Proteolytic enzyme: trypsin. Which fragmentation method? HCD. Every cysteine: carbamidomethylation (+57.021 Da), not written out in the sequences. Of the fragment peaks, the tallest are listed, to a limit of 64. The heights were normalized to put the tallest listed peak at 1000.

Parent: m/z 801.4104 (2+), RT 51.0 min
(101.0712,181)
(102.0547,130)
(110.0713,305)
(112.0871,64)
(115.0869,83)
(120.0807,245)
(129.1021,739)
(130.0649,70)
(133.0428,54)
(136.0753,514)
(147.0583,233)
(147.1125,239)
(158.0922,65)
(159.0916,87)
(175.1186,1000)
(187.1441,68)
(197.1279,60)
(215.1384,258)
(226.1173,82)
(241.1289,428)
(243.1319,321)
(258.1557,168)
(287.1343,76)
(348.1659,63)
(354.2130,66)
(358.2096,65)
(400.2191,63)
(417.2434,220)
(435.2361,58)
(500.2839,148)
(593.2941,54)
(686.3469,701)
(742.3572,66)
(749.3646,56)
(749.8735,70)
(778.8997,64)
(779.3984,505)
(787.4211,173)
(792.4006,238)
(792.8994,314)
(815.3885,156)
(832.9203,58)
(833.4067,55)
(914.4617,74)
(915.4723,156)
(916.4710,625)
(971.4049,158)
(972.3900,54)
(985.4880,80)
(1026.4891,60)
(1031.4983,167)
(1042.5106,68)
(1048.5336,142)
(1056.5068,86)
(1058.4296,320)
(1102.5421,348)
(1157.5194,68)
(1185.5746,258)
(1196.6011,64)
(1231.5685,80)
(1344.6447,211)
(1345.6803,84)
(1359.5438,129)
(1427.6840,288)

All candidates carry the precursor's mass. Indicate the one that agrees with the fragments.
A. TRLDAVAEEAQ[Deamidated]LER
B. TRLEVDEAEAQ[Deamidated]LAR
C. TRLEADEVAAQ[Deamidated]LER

The answer is TRLEADEVAAQ[Deamidated]LER, option C.

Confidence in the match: 99%
Ions assigned:
* 102.0547 = immonium E
* 112.0871 = immonium R-NH3
* 158.0922 = y1-NH3
* 175.1186 = y1
* 215.1384 = LE-CO internal
* 241.1289 = b2-NH3
* 243.1319 = LE internal
* 258.1557 = b2
* 287.1343 = y2-NH3
* 354.2130 = b3-NH3
* 400.2191 = y3-NH3
* 417.2434 = y3
* 500.2839 = b4
* 593.2941 = b11 2+
* 686.3469 = b6
* 787.4211 = y7
* 792.4006 = p-H2O 2+
* 792.8994 = p-NH3 2+
* 815.3885 = b7
* 914.4617 = b8
* 916.4710 = y8
* 985.4880 = b9
* 1031.4983 = y9
* 1102.5421 = y10
* 1185.5746 = b11
* 1231.5685 = y11
* 1344.6447 = y12
* 1427.6840 = b13